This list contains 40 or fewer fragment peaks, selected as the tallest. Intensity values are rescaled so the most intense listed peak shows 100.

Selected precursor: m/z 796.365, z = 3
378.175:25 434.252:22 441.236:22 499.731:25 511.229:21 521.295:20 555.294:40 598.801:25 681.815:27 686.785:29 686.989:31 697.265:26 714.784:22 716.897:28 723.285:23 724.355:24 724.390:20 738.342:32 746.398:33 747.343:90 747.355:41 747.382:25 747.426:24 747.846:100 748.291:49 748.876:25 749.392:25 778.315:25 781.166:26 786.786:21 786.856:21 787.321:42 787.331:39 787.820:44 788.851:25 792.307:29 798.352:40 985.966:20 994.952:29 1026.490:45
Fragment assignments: -
Peptide: no confident match

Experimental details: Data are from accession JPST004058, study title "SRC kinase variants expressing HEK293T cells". Material from Homo sapiens was analysed. Conditions of this sample: strain: HEK293T; material: cell lysate; extract: TiO2 phosphopeptide enrichment. Proteins were digested with trypsin.